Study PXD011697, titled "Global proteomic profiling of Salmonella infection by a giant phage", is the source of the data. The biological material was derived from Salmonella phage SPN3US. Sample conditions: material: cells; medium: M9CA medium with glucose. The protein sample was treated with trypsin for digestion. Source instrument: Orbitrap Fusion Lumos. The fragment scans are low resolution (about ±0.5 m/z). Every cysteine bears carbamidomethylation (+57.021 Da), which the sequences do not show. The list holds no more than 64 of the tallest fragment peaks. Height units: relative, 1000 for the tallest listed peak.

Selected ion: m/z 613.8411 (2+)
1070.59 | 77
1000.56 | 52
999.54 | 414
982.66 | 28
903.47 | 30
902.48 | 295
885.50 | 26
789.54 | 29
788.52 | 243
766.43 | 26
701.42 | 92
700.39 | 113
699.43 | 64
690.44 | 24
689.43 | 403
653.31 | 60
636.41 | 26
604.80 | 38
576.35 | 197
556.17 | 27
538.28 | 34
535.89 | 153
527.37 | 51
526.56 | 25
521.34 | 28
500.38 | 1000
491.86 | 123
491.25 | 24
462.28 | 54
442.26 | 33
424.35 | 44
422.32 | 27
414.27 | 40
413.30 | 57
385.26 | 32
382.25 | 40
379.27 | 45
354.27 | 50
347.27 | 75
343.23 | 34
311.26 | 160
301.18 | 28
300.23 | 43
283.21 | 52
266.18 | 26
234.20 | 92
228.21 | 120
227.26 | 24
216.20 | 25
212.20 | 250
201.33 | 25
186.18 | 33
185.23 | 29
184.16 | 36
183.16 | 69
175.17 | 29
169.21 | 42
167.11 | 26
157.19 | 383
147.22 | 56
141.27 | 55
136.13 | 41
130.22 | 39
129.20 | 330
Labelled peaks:
a2 129.20
y1 147.22
b2 157.19
y2-H2O 216.20
b3 228.21
y2 234.20
y3 347.27
b5-NH3 422.32
y4 462.28
y9++ 500.38
b6-NH3 521.34
y10++ 535.89
b6 538.28
y5 576.35
y6 689.43
y6 isotope 690.44
y7 788.52
y7 isotope 789.54
y8-NH3 885.50
y8 902.48
y8 isotope 903.47
y9-NH3 982.66
y9 999.54
y9 isotope 1000.56
y10 1070.59
What it could be:
#1 GVAPNVLNDLSK | near certain
Mods: none
Elemental formula: C53H91N15O18
Mass error: +0.8 ppm
Explained intensity: 67%
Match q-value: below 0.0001
Protein: Uncharacterized protein (SPN3US_0169, G5DER2)
Position in protein: 530-541
Species: Salmonella phage
Order not fixed by the main ion series: G1-V2